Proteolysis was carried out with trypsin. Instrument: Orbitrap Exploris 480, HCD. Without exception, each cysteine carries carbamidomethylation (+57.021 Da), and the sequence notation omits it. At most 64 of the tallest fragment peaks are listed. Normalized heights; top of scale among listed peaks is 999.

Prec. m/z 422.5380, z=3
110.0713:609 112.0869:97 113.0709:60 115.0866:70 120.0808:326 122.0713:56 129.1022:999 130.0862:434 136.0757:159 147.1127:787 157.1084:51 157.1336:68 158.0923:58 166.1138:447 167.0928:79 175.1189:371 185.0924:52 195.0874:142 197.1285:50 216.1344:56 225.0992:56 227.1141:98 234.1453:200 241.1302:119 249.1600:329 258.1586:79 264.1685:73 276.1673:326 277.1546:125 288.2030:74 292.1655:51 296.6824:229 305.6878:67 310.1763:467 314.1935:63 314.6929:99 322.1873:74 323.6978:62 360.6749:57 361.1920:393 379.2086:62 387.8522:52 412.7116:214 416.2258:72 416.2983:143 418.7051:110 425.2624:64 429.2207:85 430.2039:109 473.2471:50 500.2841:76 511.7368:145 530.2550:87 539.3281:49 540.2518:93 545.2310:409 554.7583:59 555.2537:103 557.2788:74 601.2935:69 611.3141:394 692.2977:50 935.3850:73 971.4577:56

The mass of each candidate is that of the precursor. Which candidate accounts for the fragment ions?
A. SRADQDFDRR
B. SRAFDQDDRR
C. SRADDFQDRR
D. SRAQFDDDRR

Which one? C, SRADDFQDRR.

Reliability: near certain, 99%
Fragment annotation: 175.1189 = y1+, 166.1138 = y2++, 361.1920 = y5++, 418.7051 = y6++, 511.7368 = y8++, 158.0923 = b3++, 430.2039 = b4+, 545.2310 = b5+, 692.2977 = b6+, 935.3850 = b8+, 157.1084 = y1-H2O+, 314.1935 = y2-NH3+, 429.2207 = y3-NH3+, 557.2788 = y4-NH3+, 227.1141 = b2-NH3+, 112.0869 = imm R-NH3, 120.0808 = imm F